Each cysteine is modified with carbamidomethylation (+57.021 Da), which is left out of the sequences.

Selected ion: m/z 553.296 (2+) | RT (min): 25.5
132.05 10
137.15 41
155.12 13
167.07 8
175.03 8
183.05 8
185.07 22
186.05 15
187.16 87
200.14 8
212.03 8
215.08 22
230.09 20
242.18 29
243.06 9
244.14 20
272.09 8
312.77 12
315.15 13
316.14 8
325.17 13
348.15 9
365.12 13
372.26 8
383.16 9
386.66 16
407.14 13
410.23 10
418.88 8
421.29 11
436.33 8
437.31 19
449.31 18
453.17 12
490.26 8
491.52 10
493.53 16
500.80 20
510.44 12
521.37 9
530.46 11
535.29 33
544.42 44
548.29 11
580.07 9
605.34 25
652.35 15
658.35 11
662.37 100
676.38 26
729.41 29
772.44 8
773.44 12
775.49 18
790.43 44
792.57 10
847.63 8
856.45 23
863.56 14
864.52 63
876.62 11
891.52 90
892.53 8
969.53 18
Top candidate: TLTQGGVTYR(+10)
Reliability: 0.99
Modifications: a heavy SILAC label on R10; Chemical formula: C41[13C]6H78N10[15N]4O16; Calculated mass: 1104.5803 Da; Share of listed intensity explained: 41%; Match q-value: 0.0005; Protein match: Four and a half LIM domains protein 3 (FHL3, Q13643); Neutral mass: 1104.577 Da; Residues the ladder does not order: T1-L2
Assigned peaks:
132.05 10 unassigned
137.15 41 unassigned
155.12 13 unassigned
167.07 8 y1-H2O+
175.03 8 unassigned
183.05 8 unassigned
185.07 22 y1+
186.05 15 unassigned
187.16 87 a2+
200.14 8 unassigned
212.03 8 unassigned
215.08 22 b2+
230.09 20 unassigned
242.18 29 unassigned
243.06 9 unassigned
244.14 20 unassigned
272.09 8 unassigned
312.77 12 unassigned
315.15 13 unassigned
316.14 8 unassigned
325.17 13 unassigned
348.15 9 y2+
365.12 13 unassigned
372.26 8 unassigned
383.16 9 unassigned
386.66 16 unassigned
407.14 13 unassigned
410.23 10 unassigned
418.88 8 unassigned
421.29 11 unassigned
436.33 8 unassigned
437.31 19 unassigned
449.31 18 y3+
453.17 12 unassigned
490.26 8 unassigned
491.52 10 unassigned
493.53 16 unassigned
500.80 20 unassigned
510.44 12 unassigned
521.37 9 unassigned
530.46 11 unassigned
535.29 33 unassigned
544.42 44 precursor-H2O++
548.29 11 y4+
580.07 9 unassigned
605.34 25 y5+
652.35 15 unassigned
658.35 11 unassigned
662.37 100 y6+
676.38 26 unassigned
729.41 29 unassigned
772.44 8 y7-H2O+
773.44 12 y7-NH3+
775.49 18 unassigned
790.43 44 y7+
792.57 10 unassigned
847.63 8 unassigned
856.45 23 unassigned
863.56 14 unassigned
864.52 63 unassigned
876.62 11 unassigned
891.52 90 y8+
892.53 8 y8+ isotope
969.53 18 unassigned

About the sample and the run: Sample origin: Homo sapiens. Conditions of this sample: strain: HEK293 Flp-In T-REx; material: whole cell lysate; medium: SILAC DMEM high glucose with 10% dialyzed FBS; time: 72 h after siRNA transfection; silac mix: TRABD siRNA versus non-targeting siRNA. Cleavage enzyme: trypsin. Fragmentation by HCD; spectra measured on Orbitrap Ascend. Expect fragment mass errors of up to 0.5 m/z.